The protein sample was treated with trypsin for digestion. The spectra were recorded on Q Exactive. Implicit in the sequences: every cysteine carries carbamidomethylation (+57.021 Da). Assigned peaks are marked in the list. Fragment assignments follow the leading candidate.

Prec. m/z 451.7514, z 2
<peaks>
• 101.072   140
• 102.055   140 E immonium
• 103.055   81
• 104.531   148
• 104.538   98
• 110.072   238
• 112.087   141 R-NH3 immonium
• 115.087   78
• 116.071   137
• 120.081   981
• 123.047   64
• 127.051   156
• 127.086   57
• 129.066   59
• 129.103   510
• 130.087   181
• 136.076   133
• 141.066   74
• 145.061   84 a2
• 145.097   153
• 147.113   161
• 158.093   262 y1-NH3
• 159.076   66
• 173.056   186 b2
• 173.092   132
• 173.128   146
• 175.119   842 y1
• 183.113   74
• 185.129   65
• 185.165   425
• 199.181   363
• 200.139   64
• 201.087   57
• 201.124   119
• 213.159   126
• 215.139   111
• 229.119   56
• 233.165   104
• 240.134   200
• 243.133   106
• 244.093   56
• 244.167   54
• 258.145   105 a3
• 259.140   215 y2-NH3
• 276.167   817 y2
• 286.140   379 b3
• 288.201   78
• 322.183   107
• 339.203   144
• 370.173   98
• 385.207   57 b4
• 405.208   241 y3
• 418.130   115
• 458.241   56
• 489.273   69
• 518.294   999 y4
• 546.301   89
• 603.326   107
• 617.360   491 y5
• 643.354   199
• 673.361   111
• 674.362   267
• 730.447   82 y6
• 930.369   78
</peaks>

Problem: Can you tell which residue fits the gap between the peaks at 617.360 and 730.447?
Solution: The gap amounts to 113.087; the matching residue is leucine or isoleucine (L/I) at residue mass 113.084.

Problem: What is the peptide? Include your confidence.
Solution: GDLVIETR
Posterior probability: 99%

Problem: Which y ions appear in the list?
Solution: y1, y2, y3, y4, y5 and y6.